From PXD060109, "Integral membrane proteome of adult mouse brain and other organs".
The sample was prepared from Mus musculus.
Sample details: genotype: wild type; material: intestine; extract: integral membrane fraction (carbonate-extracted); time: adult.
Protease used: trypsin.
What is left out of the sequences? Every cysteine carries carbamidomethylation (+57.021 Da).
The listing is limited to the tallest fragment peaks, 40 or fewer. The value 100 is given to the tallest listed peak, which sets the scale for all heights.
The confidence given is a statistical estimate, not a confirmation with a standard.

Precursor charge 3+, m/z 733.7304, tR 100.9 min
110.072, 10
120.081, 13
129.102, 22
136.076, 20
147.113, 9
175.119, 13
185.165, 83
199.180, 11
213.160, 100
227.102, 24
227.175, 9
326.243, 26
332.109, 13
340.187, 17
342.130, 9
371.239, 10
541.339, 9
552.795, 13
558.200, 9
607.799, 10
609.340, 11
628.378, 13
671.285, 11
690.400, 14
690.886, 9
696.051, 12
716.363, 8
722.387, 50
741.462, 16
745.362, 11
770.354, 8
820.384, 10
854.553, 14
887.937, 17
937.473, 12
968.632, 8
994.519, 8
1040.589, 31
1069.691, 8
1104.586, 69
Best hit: VLIVSEDPELPYM[Oxidation]RPPLSK, strong
Chemical formula: C100H163N23O30S
Precursor mass error: +1.7 ppm
Share of listed intensity explained: 70%
Protein match: Apoptosis-inducing factor 1, mitochondrial (Aifm1, Q9Z0X1)
Residues: 158-176
Order taken from the database: V1-L2, S5-D7, P8-E9, P11-R14, P15-S18
Fragment assignments:
110.072, 10 <n/a>
120.081, 13 <n/a>
129.102, 22 <y1-H2O>
136.076, 20 <immonium Y>
147.113, 9 <y1>
175.119, 13 <n/a>
185.165, 83 <a2>
199.180, 11 <int. LI-CO>
213.160, 100 <b2>
227.102, 24 <int. PE>
227.175, 9 <int. LI>
326.243, 26 <b3>
332.109, 13 <int. SED>
340.187, 17 <n/a>
342.130, 9 <int. EDP>
371.239, 10 <n/a>
541.339, 9 <y5>
552.795, 13 <y9²⁺>
558.200, 9 <n/a>
607.799, 10 <n/a>
609.340, 11 <y10²⁺>
628.378, 13 <n/a>
671.285, 11 <n/a>
690.400, 14 <n/a>
690.886, 9 <n/a>
696.051, 12 <n/a>
716.363, 8 <n/a>
722.387, 50 <y12²⁺>
741.462, 16 <n/a>
745.362, 11 <n/a>
770.354, 8 <n/a>
820.384, 10 <n/a>
854.553, 14 <n/a>
887.937, 17 <y15²⁺>
937.473, 12 <y16²⁺>
968.632, 8 <n/a>
994.519, 8 <n/a>
1040.589, 31 <y9-CH4SO>
1069.691, 8 <n/a>
1104.586, 69 <y9>
Probable co-eluting peptide: IPEHDLDPNVTIILKEPVR (3+), giving 175.119 = y1; 340.187 = b3; 371.239 = y3; 628.378 = y5; 741.462 = y6; 820.384 = b7